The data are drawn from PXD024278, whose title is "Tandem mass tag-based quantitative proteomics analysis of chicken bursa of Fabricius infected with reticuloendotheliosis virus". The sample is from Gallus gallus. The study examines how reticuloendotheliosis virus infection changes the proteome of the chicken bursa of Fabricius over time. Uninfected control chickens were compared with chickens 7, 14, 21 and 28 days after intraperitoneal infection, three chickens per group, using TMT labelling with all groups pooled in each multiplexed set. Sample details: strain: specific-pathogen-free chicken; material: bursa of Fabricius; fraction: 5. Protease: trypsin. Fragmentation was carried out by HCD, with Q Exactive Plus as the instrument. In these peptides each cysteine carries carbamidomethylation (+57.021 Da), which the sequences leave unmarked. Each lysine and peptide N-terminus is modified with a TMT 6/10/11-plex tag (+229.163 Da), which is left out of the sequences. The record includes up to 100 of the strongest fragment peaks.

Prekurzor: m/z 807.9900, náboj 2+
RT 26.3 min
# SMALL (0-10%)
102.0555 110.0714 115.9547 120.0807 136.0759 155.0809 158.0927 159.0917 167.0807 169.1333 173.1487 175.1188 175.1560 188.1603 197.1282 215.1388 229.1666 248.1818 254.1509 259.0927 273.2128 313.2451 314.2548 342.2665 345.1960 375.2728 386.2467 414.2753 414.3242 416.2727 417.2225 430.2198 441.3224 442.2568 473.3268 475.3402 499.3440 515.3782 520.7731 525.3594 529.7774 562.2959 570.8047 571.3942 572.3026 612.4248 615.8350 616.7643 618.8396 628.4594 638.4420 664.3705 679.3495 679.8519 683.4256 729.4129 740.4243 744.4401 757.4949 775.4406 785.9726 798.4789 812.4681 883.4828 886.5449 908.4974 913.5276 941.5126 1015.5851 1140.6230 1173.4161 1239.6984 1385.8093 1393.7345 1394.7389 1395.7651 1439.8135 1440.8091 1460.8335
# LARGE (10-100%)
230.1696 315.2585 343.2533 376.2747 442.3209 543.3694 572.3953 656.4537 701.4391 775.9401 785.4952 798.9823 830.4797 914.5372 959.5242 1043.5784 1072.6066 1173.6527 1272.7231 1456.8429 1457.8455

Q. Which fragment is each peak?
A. 376.2747 = y1 +K, 475.3402 = y2 +V, 572.3953 = y3 +P, 701.4391 = y4 +E, 830.4797 = y5 +E, 959.5242 = y6 +E, 1072.6066 = y7 +L, 1173.6527 = y8 +T, 1272.7231 = y9 +V, 343.2533 = b1 +I, 442.3209 = b2 +V, 543.3694 = b3 +T, 656.4537 = b4 +L, 785.4952 = b5 +E, 914.5372 = b6 +E, 1043.5784 = b7 +E, 1140.6230 = b8 +P, 1239.6984 = b9 +V, 683.4256 = y4-18, 812.4681 = y5-18, 941.5126 = y6-18, 525.3594 = b3-18, 638.4420 = b4-18, 315.2585 = a1, 414.3242 = a2, 515.3782 = a3, 628.4594 = a4, 757.4949 = a5, 886.5449 = a6, 1015.5851 = a7, 798.9823 = prec-18^2+, 169.1333 = internal-PV-28, 197.1282 = internal-PV, 215.1388 = internal-TL, 259.0927 = internal-EE, 102.0555 = E immonium, 230.1696 = intact tag

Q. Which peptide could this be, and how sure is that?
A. IVTLEEEPVK
Match confidence: near certain
Close rivals: none close

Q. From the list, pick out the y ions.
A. y1, y2, y3, y4, y5, y6, y7, y8 and y9.